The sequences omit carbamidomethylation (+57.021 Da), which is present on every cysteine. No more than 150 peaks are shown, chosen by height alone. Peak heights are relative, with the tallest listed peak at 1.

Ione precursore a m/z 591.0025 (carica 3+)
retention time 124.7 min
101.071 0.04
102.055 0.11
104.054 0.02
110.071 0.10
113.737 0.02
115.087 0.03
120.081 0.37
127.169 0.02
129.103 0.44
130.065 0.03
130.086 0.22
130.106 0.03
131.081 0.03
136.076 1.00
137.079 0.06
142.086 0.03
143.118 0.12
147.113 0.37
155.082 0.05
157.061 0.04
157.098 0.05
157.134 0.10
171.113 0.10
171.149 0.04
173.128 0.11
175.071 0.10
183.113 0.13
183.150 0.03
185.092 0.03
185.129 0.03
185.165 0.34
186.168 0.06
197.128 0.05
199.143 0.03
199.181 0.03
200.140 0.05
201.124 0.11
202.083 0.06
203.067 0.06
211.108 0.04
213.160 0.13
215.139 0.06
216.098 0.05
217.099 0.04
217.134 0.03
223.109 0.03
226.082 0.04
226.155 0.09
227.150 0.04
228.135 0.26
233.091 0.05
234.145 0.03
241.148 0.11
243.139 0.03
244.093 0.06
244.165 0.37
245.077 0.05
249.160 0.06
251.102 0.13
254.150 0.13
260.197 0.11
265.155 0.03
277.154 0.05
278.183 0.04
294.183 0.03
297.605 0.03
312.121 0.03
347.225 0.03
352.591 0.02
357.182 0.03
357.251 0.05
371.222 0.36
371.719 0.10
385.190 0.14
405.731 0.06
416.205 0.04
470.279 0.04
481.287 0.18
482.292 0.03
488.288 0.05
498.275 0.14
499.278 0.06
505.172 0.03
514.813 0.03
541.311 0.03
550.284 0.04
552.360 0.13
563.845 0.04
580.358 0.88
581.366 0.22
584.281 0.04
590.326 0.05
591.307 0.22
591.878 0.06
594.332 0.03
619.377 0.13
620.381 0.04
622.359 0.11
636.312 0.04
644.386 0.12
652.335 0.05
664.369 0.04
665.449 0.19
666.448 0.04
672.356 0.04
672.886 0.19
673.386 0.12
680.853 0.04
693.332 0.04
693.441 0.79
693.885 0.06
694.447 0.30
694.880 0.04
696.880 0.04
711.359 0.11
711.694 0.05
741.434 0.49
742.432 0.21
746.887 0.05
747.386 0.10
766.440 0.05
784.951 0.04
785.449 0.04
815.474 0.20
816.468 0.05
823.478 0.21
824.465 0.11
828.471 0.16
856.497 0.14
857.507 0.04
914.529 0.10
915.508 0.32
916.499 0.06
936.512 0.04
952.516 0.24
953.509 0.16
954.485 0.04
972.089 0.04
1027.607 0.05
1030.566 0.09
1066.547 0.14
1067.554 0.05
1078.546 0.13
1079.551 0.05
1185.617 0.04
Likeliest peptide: RQPVVIYSSPGVMLPK
Chance of being right: 0.99
Alternatives: none in contention
Calculated monoisotopic mass: 1769.9862 Da; Explained intensity: 60%; Backbone bonds with an ion: 12 of 15; Protein: Carnitine O-acetyltransferase (CRAT, P43155); Residues: 111-126; Species: Homo sapiens; Residues whose order the peaks leave open: R1-V4
Peak identities: 101.07 (imm. Q) | 104.05 (imm. M) | 129.10 (y1-H2O) | 130.09 (y1-NH3) | 130.11 (y1-H2O iso1) | 136.08 (imm. Y) | 137.08 (imm. Y iso1) | 147.11 (y1) | 155.08 (internal PG) | 157.06 (internal SS-H2O) | 157.10 (internal GV) | 171.15 (internal VV-CO) | 175.07 (internal SS) | 185.09 (internal SP) | 185.17 (internal VI-CO) | 186.17 (internal VI-CO iso1) | 197.13 (internal PV) | 199.14 (internal VV) | 213.16 (internal VI) | 223.11 (internal YS-CO) | 226.16 (y2-H2O) | 233.09 (internal YS-H2O) | 241.15 (b4++) | 244.17 (y2) | 249.16 (internal IY-CO) | 251.10 (internal YS) | 254.15 (internal PGV) | 277.15 (internal IY) | 294.18 (y5++) | 347.23 (b6++) | 357.25 (y3) | 371.22 (y7++) | 385.19 (internal PGVM) | 405.73 (y8-H2O++) | 470.28 (y4-H2O) | 481.29 (b4) | 482.29 (b4 iso1) | 488.29 (y4) | 498.28 (internal PGVML) | 499.28 (internal PGVML iso1) | 552.36 (a5) | 580.36 (b5) | 581.37 (b5 iso1) | 644.39 (y6) | 665.45 (a6) | 666.45 (a6 iso1) | 693.44 (b6) | 694.45 (b6 iso1) | 741.43 (y7) | 742.43 (y7 iso1) | 828.47 (y8) | 856.50 (b7) | 857.51 (b7 iso1) | 915.51 (y9) | 1030.57 (b9) | 1078.55 (y10) | 1079.55 (y10 iso1)

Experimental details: Organism(s): Homo sapiens. Experimental condition: method: Q Exactive, LC-MS/MS. Fragmented by HCD.